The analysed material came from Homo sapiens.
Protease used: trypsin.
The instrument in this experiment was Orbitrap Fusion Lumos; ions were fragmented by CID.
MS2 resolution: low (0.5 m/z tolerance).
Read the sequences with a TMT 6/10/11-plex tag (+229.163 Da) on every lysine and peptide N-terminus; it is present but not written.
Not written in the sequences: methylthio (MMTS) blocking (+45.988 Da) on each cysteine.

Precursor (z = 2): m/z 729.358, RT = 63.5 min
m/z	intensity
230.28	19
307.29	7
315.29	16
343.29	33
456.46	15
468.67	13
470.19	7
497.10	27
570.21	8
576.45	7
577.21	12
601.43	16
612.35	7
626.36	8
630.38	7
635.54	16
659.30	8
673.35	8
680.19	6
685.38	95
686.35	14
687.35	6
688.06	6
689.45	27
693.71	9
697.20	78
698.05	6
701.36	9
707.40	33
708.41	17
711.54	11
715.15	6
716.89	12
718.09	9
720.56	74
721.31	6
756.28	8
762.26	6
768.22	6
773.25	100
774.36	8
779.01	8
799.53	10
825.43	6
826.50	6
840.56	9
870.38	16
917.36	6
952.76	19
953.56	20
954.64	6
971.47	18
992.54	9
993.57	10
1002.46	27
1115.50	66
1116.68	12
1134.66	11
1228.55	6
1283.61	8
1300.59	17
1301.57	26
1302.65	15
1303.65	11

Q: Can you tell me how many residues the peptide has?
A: 10 residues in total.

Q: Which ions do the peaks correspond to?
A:
y5 659.30
y6 +N 773.25
y8 +ND 1002.46
y9 +I 1115.50
b1 +I 343.29
b2 +I 456.46
b4 +ND 685.38
b5 +N 799.53
b7 +AT 971.47
b8 +Y 1134.66
b9 +C 1283.61
y2-NH3 307.29
y3-NH3 470.19
y6-NH3 756.28
b7-H2O 953.56
a1 315.29
b3 or y4-H2O 570.21
b6 or y7-H2O 870.38
parent-H2O^2+ 720.56
b4 iso1 686.35
y6 iso1 774.36

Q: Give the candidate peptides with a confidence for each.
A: IINDNATYCR
P(correct): 99%

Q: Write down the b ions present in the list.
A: b1, b2, b4, b5, b7, b8 and b9.